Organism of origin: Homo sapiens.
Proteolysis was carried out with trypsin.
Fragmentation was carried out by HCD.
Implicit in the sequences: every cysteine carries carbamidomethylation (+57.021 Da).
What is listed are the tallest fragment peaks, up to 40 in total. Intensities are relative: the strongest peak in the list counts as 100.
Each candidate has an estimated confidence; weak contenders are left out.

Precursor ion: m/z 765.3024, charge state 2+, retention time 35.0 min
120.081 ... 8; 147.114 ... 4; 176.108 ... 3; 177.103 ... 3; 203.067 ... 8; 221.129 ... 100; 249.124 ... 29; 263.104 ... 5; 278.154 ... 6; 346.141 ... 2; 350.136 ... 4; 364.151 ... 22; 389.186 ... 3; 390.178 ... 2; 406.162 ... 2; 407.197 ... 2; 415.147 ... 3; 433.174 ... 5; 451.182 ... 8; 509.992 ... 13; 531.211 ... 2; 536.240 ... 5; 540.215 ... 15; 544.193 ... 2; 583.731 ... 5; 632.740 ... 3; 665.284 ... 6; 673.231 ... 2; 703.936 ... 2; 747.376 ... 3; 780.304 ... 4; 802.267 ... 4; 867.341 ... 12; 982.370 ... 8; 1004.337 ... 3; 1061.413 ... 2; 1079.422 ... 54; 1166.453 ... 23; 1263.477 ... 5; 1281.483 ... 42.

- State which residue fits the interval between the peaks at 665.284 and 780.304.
  A residue mass of 115.027, that of aspartate (D), matches the observed gap of 115.020.

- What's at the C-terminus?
  Lysine [K].

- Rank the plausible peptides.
  TFDSPDSDEEEMK 0.99

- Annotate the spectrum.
  147.114 y1 | 278.154 y2 | 407.197 y3 | 536.240 y4 | 665.284 y5 | 780.304 y6 | 867.341 y7 | 982.370 y8 | 1079.422 y9 | 540.215 y9^2 | 1166.453 y10 | 583.731 y10^2 | 1281.483 y11 | 249.124 b2 | 364.151 b3 | 451.182 b4 | 389.186 y3-H2O | 1061.413 y9-H2O | 531.211 y9-H2O^2 | 1263.477 y11-H2O | 346.141 b3-H2O | 433.174 b4-H2O | 221.129 a2 | 203.067 DS internal | 263.104 FD internal | 350.136 FDS internal | 415.147 DSPD internal | 544.193 PDSDE internal | 673.231 PDSDEE internal | 120.081 immonium F

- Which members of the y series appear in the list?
  y1, y2, y3, y4, y5, y6, y7, y8, y9, y10 and y11.

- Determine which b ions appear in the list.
  b2, b3 and b4.